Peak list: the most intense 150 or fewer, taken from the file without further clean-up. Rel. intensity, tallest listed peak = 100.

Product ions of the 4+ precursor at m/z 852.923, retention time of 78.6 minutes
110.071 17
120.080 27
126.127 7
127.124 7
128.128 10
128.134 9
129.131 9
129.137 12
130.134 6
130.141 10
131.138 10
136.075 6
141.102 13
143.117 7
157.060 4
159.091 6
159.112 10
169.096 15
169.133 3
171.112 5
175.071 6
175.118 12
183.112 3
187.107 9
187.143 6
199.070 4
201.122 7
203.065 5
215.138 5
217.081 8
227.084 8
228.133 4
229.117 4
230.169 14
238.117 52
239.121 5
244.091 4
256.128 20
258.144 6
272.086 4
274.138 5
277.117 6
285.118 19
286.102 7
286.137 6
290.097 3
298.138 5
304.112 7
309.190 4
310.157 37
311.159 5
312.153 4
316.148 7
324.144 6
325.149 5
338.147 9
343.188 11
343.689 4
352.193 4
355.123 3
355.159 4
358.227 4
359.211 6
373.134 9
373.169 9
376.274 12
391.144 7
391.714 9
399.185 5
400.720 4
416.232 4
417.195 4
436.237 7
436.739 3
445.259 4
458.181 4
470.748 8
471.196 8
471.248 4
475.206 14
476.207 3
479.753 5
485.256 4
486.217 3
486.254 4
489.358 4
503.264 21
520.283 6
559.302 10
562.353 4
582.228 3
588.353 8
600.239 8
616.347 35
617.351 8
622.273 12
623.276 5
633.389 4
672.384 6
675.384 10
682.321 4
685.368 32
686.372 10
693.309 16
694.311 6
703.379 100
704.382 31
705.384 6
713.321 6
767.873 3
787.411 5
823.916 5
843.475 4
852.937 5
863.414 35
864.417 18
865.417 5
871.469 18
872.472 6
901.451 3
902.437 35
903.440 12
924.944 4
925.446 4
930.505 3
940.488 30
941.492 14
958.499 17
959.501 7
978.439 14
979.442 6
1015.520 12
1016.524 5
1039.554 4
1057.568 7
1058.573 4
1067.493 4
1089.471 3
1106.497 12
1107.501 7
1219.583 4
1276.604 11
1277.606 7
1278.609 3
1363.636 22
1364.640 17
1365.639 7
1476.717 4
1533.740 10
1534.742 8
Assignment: [+229.1629]-EGSLSPASVSSDTLSDLGISGLQDGLAFHM[+31.9898]R 90%
PTMs: a TMT 6/10/11-plex tag on the N-terminus and dioxidation on M30; Molecular formula: C141[13C]4H235N38[15N]O53S; Explained intensity: 75%; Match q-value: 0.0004; Protein: Acetyl-CoA carboxylase 1 (Acaca, Q5SWU9); Protein positions: 45-75; Taxon: Mus musculus; Order not fixed by the main ion series: P6-A7, S10-L14, S15-D16, G25-L26
Assigned peaks: 175.118 -> y1, 338.147 -> y2, 475.206 -> y3, 622.273 -> y4, 693.309 -> y5, 863.414 -> y7, 978.439 -> y8, 1106.497 -> y9, 1219.583 -> y10, 1276.604 -> y11, 1363.636 -> y12, 682.321 -> y12++, 1476.717 -> y13, 1533.740 -> y14, 823.916 -> y15++, 924.944 -> y17++, 359.211 -> b1, 416.232 -> b2, 503.264 -> b3, 616.347 -> b4, 703.379 -> b5, 871.469 -> b7, 958.499 -> b8, 1057.568 -> b9, 458.181 -> y3-NH3, 1089.471 -> y9-NH3, 485.256 -> b3-H2O, 685.368 -> b5-H2O, 940.488 -> b8-H2O, 1039.554 -> b9-H2O, 588.353 -> a4, 675.384 -> a5, 843.475 -> a7, 930.505 -> a8, 141.102 -> internal PA-CO, 143.117 -> internal LG-CO, 157.060 -> internal SS-H2O, 159.112 -> internal SV-CO, 169.096 -> internal PA, 171.112 -> internal LG, 175.071 -> internal SS, 183.112 -> internal SL-H2O, 187.107 -> internal SV, 187.143 -> internal TL-CO, 199.070 -> internal DT-H2O, 201.122 -> internal SL, 203.065 -> internal SD, 215.138 -> internal TL, 217.081 -> internal DT, 229.117 -> internal DL, 238.117 -> internal SPA-H2O, 244.091 -> internal QD, 256.128 -> internal SPA, 258.144 -> internal GSL, 272.086 -> internal SSD-H2O, 274.138 -> internal SVS, 286.102 -> internal SDT-H2O, 286.137 -> internal DLG, 290.097 -> internal SSD, 298.138 -> internal LSD-H2O, 304.112 -> internal SDT, 316.148 -> internal LSD, 373.169 -> internal SDLG, 391.144 -> internal SSDT, 417.195 -> internal SDTL, 110.071 -> imm(H), 120.080 -> imm(F), 230.169 -> cleaved tag, 126.127 -> tag reporter, 127.124 -> tag reporter, 128.128 -> tag reporter, 128.134 -> tag reporter, 129.131 -> tag reporter, 129.137 -> tag reporter, 130.134 -> tag reporter, 130.141 -> tag reporter, 131.138 -> tag reporter, 239.121 -> internal SPA-H2O isotope, 476.207 -> y3 isotope, 617.351 -> b4 isotope, 623.276 -> y4 isotope, 686.372 -> b5-H2O isotope, 694.311 -> y5 isotope, 704.382 -> b5 isotope, 705.384 -> b5 2nd isotope, 864.417 -> y7 isotope, 865.417 -> y7 2nd isotope, 872.472 -> b7 isotope, 925.446 -> y17++ isotope, 941.492 -> b8-H2O isotope, 959.501 -> b8 isotope, 979.442 -> y8 isotope, 1058.573 -> b9 isotope, 1107.501 -> y9 isotope, 1277.606 -> y11 isotope, 1278.609 -> y11 2nd isotope, 1364.640 -> y12 isotope, 1365.639 -> y12 2nd isotope, 1534.742 -> y14 isotope

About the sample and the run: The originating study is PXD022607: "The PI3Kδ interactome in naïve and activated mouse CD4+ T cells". This one is from Mus musculus. The sample: material: CD4+ T cell blasts; extract: streptavidin affinity purification; mixed: p110δ-AviTag vs control pull-down, unstimulated vs TCR-stimulated. Digested with trypsin. Data were collected with HCD fragmentation on Q Exactive Plus.